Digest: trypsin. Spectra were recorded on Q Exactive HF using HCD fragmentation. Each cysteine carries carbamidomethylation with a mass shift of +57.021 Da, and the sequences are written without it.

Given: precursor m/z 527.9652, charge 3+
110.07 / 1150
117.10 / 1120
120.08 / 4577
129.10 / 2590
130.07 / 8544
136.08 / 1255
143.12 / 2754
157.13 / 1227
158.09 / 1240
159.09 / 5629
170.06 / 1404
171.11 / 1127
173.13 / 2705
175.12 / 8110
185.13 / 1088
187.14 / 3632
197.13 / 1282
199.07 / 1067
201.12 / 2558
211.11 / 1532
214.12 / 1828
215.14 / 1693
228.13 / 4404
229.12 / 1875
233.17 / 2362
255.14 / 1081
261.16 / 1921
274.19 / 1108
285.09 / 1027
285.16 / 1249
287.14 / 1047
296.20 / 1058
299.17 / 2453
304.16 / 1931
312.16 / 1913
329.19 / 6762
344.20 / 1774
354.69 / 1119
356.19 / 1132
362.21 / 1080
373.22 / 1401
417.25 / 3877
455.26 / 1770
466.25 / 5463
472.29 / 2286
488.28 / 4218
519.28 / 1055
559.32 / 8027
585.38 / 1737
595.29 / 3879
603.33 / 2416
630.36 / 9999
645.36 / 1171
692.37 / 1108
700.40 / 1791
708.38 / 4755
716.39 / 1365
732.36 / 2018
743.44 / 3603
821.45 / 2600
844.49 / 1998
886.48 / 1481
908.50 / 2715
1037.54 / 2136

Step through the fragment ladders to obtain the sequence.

With a charge of 3+, the precursor at m/z 527.9652 amounts to 1580.874 Da as a neutral molecule.

y ladder, starting at 19.018 for water plus a proton, read from the C-terminus:
y1 175.12: +156.10 = R
y2 304.16: +129.04 = E
y3 417.25: +113.09 = L/I
y4 488.28: +71.03 = A
y5 559.32: +71.04 = A
y6 630.36: +71.04 = A
y7 743.44: +113.08 = L/I
y8 844.49: +101.05 = T
Gap from the last y ion to MH+: 737.39 = a gap (residues unknown)

Stepping through the b ions from the N-terminus, beginning from a proton (1.007):
b2 228.13: +227.12 = a gap that fits A + R, or L/I + N, or Q + V (order open)
b3 299.17: +71.04 = A
b? 455.26: +156.09 = a gap that fits R, or G + V (order open)

Joining the ladders at b 455.26 and y 844.49: 283.14 = a gap that fits P + W (order open)

That gives [227.12 Da]A[156.09 Da][283.14 Da]TLAAALER; these steps do not settle the rest. Leu and Ile weigh the same, so both are written L.

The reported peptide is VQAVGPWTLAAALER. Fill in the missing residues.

- VQ: calculated 227.127, observed 227.12
- VG: calculated 156.090, observed 156.09
- PW: calculated 283.132, observed 283.14
The peptide's calculated mass is 1580.867 Da.

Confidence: almost certain
Assigned peaks: 158.09 -> y1-17, 159.09 -> imm W, 175.12 -> y1, 211.11 -> b2-17, 214.12 -> internal AAA, 228.13 -> b2, 287.14 -> y2-17, 299.17 -> b3, 304.16 -> y2, 356.19 -> internal QAVG, 417.25 -> y3, 455.26 -> b5, 488.28 -> y4, 559.32 -> y5, 630.36 -> y6, 743.44 -> y7, 844.49 -> y8